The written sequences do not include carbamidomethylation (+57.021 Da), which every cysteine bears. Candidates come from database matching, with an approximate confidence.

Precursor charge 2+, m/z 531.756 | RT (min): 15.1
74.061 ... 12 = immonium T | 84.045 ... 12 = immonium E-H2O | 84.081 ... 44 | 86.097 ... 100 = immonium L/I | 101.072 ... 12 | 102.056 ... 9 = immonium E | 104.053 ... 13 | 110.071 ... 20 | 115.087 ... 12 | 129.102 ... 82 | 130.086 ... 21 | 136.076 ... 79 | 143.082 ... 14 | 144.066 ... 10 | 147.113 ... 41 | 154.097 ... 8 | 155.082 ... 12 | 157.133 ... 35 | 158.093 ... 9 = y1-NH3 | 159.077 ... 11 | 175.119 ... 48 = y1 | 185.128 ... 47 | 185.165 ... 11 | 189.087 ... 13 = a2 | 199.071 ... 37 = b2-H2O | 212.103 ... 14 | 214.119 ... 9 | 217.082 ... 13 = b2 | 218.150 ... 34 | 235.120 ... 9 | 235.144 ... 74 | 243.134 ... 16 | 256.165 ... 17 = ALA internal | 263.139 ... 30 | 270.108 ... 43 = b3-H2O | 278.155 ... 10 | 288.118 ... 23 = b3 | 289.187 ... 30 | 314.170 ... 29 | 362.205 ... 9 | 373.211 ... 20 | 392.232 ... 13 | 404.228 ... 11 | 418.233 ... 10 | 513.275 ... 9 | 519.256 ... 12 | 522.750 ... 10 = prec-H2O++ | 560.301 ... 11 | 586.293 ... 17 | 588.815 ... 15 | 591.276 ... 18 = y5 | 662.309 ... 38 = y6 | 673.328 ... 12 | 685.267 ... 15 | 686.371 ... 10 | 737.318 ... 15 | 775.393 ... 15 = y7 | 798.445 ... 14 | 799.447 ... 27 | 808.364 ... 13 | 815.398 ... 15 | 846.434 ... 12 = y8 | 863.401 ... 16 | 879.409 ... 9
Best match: DTALATEADR
Chance of being right: 99%
Elemental formula: C42H71N13O19 | Explained intensity: 30% | Bonds covered: 5 of 9 | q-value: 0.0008 | Observed mass: 1061.497 Da | Order not shown by the fragments: D1-T2, T6-D9

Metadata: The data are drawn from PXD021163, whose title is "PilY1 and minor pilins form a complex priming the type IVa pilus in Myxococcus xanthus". Taxonomy: Myxococcus xanthus DK 1622. Sample details: strain: DK1622 derivative. Digested with trypsin. Acquisition was done on Q Exactive.